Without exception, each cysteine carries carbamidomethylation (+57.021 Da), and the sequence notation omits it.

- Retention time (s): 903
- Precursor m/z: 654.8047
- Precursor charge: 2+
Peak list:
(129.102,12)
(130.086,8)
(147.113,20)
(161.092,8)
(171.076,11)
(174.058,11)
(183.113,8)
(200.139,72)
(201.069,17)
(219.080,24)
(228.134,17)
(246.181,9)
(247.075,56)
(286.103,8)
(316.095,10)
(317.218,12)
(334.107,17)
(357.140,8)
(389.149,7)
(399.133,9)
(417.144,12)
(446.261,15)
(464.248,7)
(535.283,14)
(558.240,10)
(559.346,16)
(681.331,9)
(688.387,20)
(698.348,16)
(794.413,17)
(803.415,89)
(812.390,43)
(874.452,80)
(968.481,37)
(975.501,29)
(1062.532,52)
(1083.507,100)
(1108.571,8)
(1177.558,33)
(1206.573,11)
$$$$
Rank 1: MDSTAN[Deamidated]EIEAVK [99%]
Molecular formula: C53H89N13O23S
Precursor error: +2.6 ppm
Explained intensity: 53%
Bond coverage: 11 of 11
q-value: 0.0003
Precursor neutral mass: 1307.595 Da
Order taken from the database: none
Peak labels: 147.113 [y(1)+ +K], 246.181 [y(2)+ +V], 317.218 [y(3)+ +A], 446.261 [y(4)+ +E], 559.346 [y(5)+ +I], 688.387 [y(6)+ +E], 803.415 [y(7)+ +N[Deamidated]], 874.452 [y(8)+ +A], 975.501 [y(9)+ +T], 1062.532 [y(10)+ +S], 1177.558 [y(11)+ +D], 247.075 [b(2)+ +MD], 334.107 [b(3)+ +S], 129.102 [y(1)-H2O+], 130.086 [y(1)-NH3+], 316.095 [b(3)-H2O+], 417.144 [b(4)-H2O+], 219.080 [a(2)+]

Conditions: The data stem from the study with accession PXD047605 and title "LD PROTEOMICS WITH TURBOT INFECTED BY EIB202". In terms of species, the sample is from Scophthalmus maximus. Sample details: material: liver lipid droplets; time: 48 hours post-injection; treatment: PBS injection (control). Proteins were cut into peptides with trypsin. Mass spectrometer Q Exactive HF, fragmentation HCD.